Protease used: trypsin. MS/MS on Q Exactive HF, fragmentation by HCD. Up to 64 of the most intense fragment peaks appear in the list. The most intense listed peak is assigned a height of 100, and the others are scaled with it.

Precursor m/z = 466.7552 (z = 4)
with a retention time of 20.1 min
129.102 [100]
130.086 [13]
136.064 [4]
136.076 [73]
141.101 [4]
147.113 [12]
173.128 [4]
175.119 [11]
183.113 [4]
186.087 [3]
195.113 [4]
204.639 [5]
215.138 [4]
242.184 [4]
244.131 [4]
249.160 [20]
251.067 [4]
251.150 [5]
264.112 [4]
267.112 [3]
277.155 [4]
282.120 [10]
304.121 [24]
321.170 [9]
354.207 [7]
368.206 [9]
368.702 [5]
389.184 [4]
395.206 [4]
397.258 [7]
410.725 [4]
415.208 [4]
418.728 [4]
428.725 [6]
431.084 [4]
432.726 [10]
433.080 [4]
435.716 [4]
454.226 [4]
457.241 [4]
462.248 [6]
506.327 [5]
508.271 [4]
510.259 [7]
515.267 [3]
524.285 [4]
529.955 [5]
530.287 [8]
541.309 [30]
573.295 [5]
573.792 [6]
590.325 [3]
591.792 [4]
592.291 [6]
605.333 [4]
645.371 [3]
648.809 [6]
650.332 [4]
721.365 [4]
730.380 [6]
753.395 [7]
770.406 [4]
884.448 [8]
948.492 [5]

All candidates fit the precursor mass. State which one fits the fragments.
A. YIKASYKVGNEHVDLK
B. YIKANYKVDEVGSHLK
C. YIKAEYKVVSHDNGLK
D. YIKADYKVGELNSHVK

The answer is YIKANYKVDEVGSHLK, option B. The number of matched b and y ions is 5 for A, 9 for B, 6 for C and 5 for D.

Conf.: 99%
Labelled peaks:
m/z 129.102: y1-H2O
m/z 130.086: y1-NH3
m/z 136.076: imm Y
m/z 147.113: y1
m/z 242.184: y2-H2O
m/z 244.131: int(VGS)
m/z 249.160: a2
m/z 277.155: b2
m/z 282.120: int(GSH)
m/z 395.206: int(GSHL)
m/z 397.258: y3
m/z 462.248: parent-H2O++++
m/z 524.285: y5-NH3
m/z 529.955: y14+++
m/z 530.287: y14+++ iso1
m/z 541.309: y5
m/z 590.325: b5
m/z 730.380: y13++
m/z 753.395: b6
m/z 884.448: y8